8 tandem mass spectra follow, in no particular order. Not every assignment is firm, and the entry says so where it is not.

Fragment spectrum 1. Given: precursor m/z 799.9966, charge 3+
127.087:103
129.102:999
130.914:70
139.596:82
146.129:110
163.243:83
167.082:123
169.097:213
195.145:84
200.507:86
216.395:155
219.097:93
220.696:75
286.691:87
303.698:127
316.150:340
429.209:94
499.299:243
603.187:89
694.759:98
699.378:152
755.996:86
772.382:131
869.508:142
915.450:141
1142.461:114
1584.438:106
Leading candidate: no confident match

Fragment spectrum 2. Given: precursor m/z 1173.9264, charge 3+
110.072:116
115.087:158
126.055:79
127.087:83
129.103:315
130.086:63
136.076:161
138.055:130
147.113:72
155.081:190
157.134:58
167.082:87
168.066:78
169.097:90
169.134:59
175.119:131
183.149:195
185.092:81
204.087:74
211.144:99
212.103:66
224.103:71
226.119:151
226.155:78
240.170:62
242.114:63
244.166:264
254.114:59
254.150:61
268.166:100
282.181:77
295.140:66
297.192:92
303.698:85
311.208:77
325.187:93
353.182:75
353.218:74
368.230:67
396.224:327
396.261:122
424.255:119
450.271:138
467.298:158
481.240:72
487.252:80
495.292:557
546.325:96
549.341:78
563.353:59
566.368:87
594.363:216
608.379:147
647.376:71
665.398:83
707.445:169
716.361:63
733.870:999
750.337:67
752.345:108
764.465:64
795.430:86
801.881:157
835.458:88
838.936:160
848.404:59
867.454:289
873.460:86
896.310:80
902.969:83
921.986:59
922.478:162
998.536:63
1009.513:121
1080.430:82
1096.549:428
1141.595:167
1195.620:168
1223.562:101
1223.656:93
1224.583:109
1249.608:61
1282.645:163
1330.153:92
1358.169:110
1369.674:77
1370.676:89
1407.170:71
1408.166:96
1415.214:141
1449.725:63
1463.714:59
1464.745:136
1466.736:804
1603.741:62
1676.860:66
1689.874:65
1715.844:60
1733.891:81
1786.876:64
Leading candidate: VGGPLAVLGPS(ph)RSSEDLAGPLPSSVSSSSTTSSKPK
P(correct): 0.35
Could also be: VGGPLAVLGPSRS(ph)SEDLAGPLPSSVSSSSTTSSKPK - 0.35; VGGPLAVLGPSRSS(ph)EDLAGPLPSSVSSSSTTSSKPK - 0.30
The fragments leave the site open.
Protein match: SH2B adapter protein 1 (SH2B1, Q9NRF2)
Fragment ions (top candidate):
* 147.113 = y1
* 244.166 = y2
* 546.325 = y5
* 647.376 = y6
* 835.458 = y8
* 922.478 = y9
* 1009.513 = y10
* 1096.549 = y11
* 1195.620 = y12
* 1282.645 = y13
* 1369.674 = y14
* 1466.736 = y15
* 733.870 = y15(2+)
* 1676.860 = y17
* 838.936 = y17(2+)
* 1733.891 = y18
* 867.454 = y18(2+)
* 902.969 = y19(2+)
* 1407.170 = y28(2+)
* 1463.714 = y29(2+)
* 424.255 = b5
* 495.292 = b6
* 594.363 = b7
* 707.445 = b8
* 764.465 = b9
* 801.881 = b16(2+)
* 1715.844 = b17
* 1786.876 = b18
* 130.086 = y1-NH3
* 226.155 = y2-H2O
* 1449.725 = y15-NH3
* 1358.169 = y28-H3PO4(2+)
* 873.460 = b19-H3PO4(2+)
* 921.986 = b20-H3PO4(2+)
* 129.103 = a2
* 396.261 = a5
* 467.298 = a6
* 566.368 = a7
* 127.087 = GP-CO internal
* 155.081 = GP internal
* 167.082 = PS-H2O internal
* 183.149 = PL-CO internal
* 185.092 = PS internal
* 211.144 = PL internal
* 212.103 = GGP internal
* 226.119 = AGP internal
* 268.166 = GPL internal
* 282.181 = PLA internal
* 325.187 = GGPL internal
* 1370.676 = y14 M+1

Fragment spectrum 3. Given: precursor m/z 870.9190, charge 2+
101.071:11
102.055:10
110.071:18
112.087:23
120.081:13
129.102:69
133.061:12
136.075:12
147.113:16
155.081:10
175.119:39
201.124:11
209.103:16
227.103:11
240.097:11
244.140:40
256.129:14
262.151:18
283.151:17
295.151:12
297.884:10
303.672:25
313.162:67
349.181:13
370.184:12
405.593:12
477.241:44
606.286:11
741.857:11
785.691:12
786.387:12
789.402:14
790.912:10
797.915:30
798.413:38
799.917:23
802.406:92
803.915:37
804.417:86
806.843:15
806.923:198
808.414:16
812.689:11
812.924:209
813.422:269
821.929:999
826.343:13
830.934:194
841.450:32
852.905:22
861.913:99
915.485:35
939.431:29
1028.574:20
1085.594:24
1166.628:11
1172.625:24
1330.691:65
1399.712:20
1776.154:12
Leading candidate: RSS(ph)GTSGLLPVEQSSR
P(correct): 0.95
Could also be: RS(ph)SGTSGLLPVEQSSR - 0.05
The fragments leave the site open.
Chemical formula: C67H118N23O29P
Protein match: cGMP-inhibited 3',5'-cyclic phosphodiesterase 3B (PDE3B, Q13370)
Fragment ions (top candidate):
* 175.119 = y1
* 262.151 = y2
* 349.181 = y3
* 477.241 = y4
* 606.286 = y5
* 802.406 = y7
* 915.485 = y8
* 1028.574 = y9
* 1085.594 = y10
* 1172.625 = y11
* 1330.691 = y13
* 244.140 = b2
* 826.343 = b8
* 939.431 = b9
* 1399.712 = y14-H3PO4
* 313.162 = b3-H3PO4
* 370.184 = b4-H3PO4
* 841.450 = b9-H3PO4
* 821.929 = p-H3PO4(2+)
* 861.913 = p-H2O(2+)
* 101.071 = immonium Q
* 102.055 = immonium E
* 112.087 = immonium R-NH3

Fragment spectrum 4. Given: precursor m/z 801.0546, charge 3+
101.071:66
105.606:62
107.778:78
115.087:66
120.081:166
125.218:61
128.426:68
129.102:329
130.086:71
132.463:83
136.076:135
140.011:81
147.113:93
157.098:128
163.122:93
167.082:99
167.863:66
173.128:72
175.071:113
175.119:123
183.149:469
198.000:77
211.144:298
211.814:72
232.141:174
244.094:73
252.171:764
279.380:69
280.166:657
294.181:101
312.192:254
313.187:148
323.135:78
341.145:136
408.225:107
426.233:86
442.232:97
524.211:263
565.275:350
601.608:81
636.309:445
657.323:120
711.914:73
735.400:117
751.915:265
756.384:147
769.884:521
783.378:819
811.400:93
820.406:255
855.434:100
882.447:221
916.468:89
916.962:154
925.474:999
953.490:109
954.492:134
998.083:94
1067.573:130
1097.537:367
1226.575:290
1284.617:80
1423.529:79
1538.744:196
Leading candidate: SSS(ph)PIPLTPSKEGSAVFAGFEGR
P(correct): 0.85
Could also be: n/a
Chemical formula: C103H162N27O37P
Protein match: MSL complex subunit 3 (MSL3, Q8N5Y2)
Fragment ions:
* 175.119 = y1
* 232.141 = y2
* 565.275 = y5
* 636.309 = y6
* 783.378 = y7
* 882.447 = y8
* 953.490 = y9
* 1097.537 = y11
* 1226.575 = y12
* 769.884 = y15(2+)
* 820.406 = y16(2+)
* 925.474 = y18(2+)
* 175.071 = b2
* 811.400 = y16-H2O(2+)
* 916.468 = y18-H2O(2+)
* 916.962 = y18-NH3(2+)
* 244.094 = b3-H3PO4
* 341.145 = b4-H3PO4
* 183.149 = PI-CO internal
* 211.144 = PI internal
* 294.181 = PLT-H2O internal
* 312.192 = PLT internal
* 313.187 = PSK internal
* 442.232 = PSKE internal
* 120.081 = immonium F

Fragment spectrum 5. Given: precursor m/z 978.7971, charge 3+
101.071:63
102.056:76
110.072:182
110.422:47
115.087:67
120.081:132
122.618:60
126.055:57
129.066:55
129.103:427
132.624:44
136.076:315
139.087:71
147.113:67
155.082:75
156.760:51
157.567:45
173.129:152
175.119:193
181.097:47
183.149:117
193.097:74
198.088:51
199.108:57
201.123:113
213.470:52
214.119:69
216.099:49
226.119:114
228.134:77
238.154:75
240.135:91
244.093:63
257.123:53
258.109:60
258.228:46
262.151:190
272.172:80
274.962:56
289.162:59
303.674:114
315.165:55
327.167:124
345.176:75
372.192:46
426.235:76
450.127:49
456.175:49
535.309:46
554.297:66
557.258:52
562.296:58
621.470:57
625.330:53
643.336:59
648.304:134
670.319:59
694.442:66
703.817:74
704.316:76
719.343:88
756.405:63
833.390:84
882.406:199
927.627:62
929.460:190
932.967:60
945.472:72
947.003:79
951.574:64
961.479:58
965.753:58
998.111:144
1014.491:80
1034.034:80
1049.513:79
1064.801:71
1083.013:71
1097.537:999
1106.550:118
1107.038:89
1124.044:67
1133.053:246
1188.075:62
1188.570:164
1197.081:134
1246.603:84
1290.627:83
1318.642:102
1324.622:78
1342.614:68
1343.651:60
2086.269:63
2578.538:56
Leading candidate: no peptide assigned

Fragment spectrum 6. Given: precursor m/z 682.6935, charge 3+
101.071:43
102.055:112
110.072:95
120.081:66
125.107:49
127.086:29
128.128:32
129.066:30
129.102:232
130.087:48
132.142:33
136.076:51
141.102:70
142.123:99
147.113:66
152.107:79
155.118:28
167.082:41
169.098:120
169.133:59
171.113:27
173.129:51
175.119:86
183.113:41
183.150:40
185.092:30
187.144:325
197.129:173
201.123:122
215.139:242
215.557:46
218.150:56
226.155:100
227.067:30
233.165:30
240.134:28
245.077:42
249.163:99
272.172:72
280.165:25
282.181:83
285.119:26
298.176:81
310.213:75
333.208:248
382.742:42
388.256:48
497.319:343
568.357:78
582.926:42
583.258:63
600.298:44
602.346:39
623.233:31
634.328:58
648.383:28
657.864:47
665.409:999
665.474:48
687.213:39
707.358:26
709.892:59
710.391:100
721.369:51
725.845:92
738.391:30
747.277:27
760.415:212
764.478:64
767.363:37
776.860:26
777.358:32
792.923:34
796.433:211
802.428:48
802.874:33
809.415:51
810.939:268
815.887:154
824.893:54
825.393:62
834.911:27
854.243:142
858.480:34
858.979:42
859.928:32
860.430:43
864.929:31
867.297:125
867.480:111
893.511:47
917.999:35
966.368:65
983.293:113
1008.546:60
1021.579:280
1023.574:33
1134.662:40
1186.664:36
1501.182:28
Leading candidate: LTLTTSQS(ph)LPKPSSHGLAK
P(correct): 0.80
Could also be: LTLTTS(ph)QSLPKPSSHGLAK - 0.20
The fragments leave the site open.
Protein match: Hyccin (HYCC1, Q9BYI3)
Fragment ions (top candidate):
* 147.113 = y1
* 218.150 = y2
* 388.256 = y4
* 796.433 = y8
* 1021.579 = y10
* 1134.662 = y11
* 859.928 = y16(2+)
* 215.139 = b2
* 129.102 = y1-H2O
* 130.087 = y1-NH3
* 201.123 = y2-NH3
* 602.346 = y12-H3PO4(2+)
* 709.892 = y14-H3PO4(2+)
* 760.415 = y15-H3PO4(2+)
* 810.939 = y16-H3PO4(2+)
* 867.480 = y17-H3PO4(2+)
* 917.999 = y18-H3PO4(2+)
* 197.129 = b2-H2O
* 310.213 = b3-H2O
* 187.144 = a2
* 634.328 = PKPSSH internal
* 101.071 = immonium Q
* 110.072 = immonium H
* 710.391 = y14-H3PO4(2+) M+1
* 860.430 = y16(2+) M+1

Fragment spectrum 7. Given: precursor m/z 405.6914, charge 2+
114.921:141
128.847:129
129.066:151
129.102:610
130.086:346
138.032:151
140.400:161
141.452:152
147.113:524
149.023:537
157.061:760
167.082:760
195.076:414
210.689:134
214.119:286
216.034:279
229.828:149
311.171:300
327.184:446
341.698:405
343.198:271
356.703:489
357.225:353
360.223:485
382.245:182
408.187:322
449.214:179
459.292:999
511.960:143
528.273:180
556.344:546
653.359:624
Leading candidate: SS(ph)PQLAK
P(correct): 0.70
Could also be: S(ph)SPQLAK - 0.30
The fragments leave the site open.
Protein match: cGMP-inhibited 3',5'-cyclic phosphodiesterase 3B (PDE3B, Q13370)
Fragment ions (top candidate):
* 147.113 = y1
* 459.292 = y4
* 556.344 = y5
* 129.102 = y1-H2O
* 130.086 = y1-NH3
* 157.061 = b2-H3PO4
* 356.703 = p-H3PO4(2+)

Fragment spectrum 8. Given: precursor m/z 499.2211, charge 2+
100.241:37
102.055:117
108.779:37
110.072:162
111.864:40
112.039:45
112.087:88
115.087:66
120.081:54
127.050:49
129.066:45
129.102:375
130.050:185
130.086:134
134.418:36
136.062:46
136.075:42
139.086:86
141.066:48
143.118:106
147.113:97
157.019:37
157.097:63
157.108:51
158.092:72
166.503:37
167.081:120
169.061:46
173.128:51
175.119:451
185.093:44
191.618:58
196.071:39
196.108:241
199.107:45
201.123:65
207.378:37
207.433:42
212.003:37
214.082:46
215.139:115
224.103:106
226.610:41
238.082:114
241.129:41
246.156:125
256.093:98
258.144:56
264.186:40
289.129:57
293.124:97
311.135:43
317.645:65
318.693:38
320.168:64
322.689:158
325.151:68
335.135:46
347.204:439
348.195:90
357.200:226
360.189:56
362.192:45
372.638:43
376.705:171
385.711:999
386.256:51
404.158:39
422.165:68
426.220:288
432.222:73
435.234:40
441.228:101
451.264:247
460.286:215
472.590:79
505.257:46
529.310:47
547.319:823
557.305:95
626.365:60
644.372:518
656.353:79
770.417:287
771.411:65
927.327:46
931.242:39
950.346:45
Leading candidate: unassigned

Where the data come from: The sample material stems from Homo sapiens. The instrument in this experiment was Q Exactive HF.